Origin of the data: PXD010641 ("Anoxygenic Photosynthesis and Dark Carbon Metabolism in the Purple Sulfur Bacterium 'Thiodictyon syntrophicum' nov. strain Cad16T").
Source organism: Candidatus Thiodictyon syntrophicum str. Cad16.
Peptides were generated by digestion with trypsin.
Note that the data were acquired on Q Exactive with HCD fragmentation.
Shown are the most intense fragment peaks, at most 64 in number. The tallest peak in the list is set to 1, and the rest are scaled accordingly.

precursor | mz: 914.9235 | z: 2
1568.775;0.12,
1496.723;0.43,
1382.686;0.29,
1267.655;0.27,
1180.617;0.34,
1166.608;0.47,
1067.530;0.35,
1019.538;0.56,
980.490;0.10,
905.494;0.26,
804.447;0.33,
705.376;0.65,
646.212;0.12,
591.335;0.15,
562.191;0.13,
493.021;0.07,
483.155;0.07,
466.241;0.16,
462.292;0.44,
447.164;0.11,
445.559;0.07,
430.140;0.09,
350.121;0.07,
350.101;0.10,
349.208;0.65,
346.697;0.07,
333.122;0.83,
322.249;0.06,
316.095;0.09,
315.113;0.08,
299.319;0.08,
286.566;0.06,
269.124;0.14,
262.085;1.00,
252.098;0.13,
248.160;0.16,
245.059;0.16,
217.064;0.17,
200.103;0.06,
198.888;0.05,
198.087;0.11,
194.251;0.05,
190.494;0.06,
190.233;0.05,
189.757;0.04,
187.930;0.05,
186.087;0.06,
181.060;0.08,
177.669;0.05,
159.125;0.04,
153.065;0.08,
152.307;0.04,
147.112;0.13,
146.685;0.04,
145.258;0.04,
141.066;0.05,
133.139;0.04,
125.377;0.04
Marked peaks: y(1) = 147.11, internal-NA = 186.09, b(2)-CH4SO = 198.09, b(2)-NH3 = 245.06, y(2) = 248.16, b(2) = 262.09, b(3)-CH4SO = 269.12, b(3)-H2O = 315.11, b(3)-NH3 = 316.10, b(3) = 333.12, y(3) = 349.21, b(4)-NH3 = 430.14, b(4) = 447.16, y(4) = 462.29, b(5) = 562.19, y(5) = 591.34, b(6)-NH3 = 646.21, y(6) = 705.38, y(7) = 804.45, y(8) = 905.49, y(9) = 1019.54, y(10) = 1166.61, y(11) = 1267.66, y(12) = 1382.69, y(13) = 1496.72
Hits:
1) M[Oxidation]NANDTFNTVNEITTK (99%)
Elemental formula: C75H121N21O30S | Precursor error: +0.8 ppm | Explained intensity: 73% | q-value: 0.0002 | Source protein: Phasin domain-containing protein (THSYN_06895, A0A2K8U536) | Residues: 1-16 | Species: Candidatus Thiodictyon | Precursor neutral mass: 1827.832 Da